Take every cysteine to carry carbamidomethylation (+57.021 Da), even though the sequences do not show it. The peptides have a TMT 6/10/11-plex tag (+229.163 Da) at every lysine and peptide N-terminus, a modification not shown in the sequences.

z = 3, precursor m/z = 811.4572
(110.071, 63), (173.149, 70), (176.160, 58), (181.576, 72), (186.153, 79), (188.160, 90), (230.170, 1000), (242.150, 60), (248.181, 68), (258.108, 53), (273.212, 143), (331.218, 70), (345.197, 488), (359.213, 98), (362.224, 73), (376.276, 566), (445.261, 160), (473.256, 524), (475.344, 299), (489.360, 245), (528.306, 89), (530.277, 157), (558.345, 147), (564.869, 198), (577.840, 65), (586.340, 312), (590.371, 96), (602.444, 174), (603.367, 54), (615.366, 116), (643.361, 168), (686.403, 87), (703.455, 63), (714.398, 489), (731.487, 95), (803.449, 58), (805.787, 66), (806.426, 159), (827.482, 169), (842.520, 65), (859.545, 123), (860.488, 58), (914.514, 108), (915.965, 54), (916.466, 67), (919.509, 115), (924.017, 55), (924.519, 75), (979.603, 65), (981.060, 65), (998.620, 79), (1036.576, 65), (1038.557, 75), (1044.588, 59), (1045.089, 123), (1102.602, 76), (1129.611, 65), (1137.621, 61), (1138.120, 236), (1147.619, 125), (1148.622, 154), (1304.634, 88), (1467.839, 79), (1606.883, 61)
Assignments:
230.170 → cleaved tag
242.150 → int QL
258.108 → int QE
345.197 → b1
376.276 → y1
445.261 → a2
473.256 → b2
489.360 → y2
558.345 → a3
564.869 → y7++
586.340 → b3
602.444 → y3
686.403 → a4
714.398 → b4
731.487 → y4
803.449 → y11++
805.787 → precursor-NH3+++
827.482 → b5
842.520 → y5-NH3
859.545 → y5
914.514 → b6
915.965 → b13++
916.466 → b13++ isotope
924.017 → y13++
924.519 → y13++ isotope
998.620 → y6-NH3
1044.588 → y15++
1045.089 → y15++ isotope
1304.634 → b9
What it could be:
1. DQLQLSCTELRQELLK | secure
Modified residues: only the fixed ones
Theoretical neutral mass: 2431.3510 Da
Intensity explained: 63%
From protein: Cytospin-B (Specc1, Q5SXY1)
Residues whose order the peaks leave open: C7-E9, L10-R11

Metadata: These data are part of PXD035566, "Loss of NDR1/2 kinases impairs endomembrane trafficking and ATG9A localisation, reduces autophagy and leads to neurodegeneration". Material from Mus musculus was analysed. Conditions of this sample: strain: C57BL/6J background; material: hippocampus; time: postnatal day 20; extract: total proteome (phospho-enrichment flow-through), high-pH reversed-phase fraction; tmt mix: 5 control and 5 Ndr1/2 double knockout hippocampi; fraction: high-pH fraction 4. The digestion used trypsin. The fragmentation method was HCD, and the measurements were made on Orbitrap Eclipse.